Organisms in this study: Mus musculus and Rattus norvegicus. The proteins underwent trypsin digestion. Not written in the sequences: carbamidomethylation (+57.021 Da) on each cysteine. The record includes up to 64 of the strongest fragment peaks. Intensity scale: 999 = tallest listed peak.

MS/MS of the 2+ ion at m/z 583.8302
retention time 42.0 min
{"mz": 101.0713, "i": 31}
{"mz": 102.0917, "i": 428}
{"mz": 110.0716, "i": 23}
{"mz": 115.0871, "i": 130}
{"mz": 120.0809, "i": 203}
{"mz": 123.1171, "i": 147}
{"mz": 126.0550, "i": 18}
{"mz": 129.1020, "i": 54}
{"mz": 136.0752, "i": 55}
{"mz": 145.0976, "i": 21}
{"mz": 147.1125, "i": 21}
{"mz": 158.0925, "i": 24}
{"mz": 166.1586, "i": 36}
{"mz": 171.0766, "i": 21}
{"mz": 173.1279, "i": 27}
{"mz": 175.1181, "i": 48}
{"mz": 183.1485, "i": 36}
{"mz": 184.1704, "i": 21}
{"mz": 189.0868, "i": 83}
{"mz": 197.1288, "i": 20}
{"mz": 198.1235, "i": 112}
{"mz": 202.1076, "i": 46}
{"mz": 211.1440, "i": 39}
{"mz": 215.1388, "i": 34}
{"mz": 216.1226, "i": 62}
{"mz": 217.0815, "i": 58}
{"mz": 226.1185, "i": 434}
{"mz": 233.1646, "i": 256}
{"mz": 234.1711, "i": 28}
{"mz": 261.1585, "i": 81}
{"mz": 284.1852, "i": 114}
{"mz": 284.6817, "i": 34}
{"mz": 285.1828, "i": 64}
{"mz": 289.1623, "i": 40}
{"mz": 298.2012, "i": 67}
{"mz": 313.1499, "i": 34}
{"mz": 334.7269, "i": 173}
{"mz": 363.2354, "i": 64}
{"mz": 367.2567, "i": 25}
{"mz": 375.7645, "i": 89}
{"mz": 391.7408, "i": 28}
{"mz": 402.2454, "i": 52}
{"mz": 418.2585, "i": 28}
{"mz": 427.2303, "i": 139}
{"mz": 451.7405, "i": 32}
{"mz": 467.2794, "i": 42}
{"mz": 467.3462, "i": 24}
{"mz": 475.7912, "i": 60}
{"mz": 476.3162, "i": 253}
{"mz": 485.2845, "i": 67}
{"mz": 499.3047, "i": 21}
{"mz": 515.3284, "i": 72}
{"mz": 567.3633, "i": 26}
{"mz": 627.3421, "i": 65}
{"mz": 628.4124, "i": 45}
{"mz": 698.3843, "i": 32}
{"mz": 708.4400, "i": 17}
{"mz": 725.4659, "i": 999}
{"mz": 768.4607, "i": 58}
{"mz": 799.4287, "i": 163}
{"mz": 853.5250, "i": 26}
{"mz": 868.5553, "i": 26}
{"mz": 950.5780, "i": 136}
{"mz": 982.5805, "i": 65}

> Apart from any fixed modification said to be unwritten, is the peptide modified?
No modification to report.

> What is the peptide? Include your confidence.
- SEPQPIIIGGR 99%

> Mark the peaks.
immonium Q = 101.0713, y(1)-NH3 = 158.0925, y(1) = 175.1181, a(2) = 189.0868, b(2) = 217.0815, y(3) = 289.1623, y(7)++ = 363.2354, y(4) = 402.2454, y(9)-NH3++ = 467.2794, y(9)++ = 475.7912, y(5) = 515.3284, y(6) = 628.4124, y(7)-NH3 = 708.4400, y(7) = 725.4659, y(8) = 853.5250, y(9) = 950.5780

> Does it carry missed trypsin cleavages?
The peptide contains none.